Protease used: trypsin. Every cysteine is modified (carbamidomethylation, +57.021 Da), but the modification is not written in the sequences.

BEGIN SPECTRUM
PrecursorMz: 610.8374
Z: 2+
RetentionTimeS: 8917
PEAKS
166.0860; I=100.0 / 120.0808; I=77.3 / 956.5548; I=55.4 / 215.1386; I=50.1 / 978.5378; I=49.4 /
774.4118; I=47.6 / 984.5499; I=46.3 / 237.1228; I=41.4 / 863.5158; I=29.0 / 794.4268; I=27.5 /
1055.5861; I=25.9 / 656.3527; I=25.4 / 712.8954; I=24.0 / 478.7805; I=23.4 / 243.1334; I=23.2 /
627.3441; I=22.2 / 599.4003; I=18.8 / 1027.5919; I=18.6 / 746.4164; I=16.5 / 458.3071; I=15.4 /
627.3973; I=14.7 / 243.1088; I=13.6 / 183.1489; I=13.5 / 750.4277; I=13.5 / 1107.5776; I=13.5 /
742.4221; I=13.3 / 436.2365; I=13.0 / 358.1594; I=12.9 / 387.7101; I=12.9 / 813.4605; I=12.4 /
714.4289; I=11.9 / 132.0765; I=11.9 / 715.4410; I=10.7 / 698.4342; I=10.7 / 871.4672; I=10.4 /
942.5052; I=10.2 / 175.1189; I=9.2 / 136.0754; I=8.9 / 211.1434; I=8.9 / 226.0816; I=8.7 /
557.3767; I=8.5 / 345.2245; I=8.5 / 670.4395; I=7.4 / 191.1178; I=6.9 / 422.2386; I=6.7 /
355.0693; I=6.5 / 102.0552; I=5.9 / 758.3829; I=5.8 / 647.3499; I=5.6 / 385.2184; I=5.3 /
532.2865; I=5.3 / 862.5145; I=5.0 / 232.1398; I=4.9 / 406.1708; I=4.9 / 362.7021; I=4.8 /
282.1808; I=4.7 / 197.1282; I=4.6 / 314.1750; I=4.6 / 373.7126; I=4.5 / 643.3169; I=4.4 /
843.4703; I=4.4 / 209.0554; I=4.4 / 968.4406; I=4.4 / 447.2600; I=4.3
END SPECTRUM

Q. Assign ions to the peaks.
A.
mz,ion
166.0860,y1
237.1228,y2
447.2600,y4
750.4277,y6
863.5158,y7
978.5378,y8
1107.5776,y9
243.1334,b2
358.1594,b3
627.3441,b5
314.1750,b5++
774.4118,b6
387.7101,b6++
871.4672,b7
436.2365,b7++
984.5499,b8
1055.5861,b9
215.1386,a2
746.4164,a6
843.4703,a7
956.5548,a8
1027.5919,a9
183.1489,PI-CO internal
211.1434,PI internal
282.1808,PIA internal
385.2184,DLR internal
532.2865,DLRF internal
102.0552,Imm-E
120.0808,Imm-F

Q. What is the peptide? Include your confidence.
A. LEDLRFPIAF
Confidence: near certain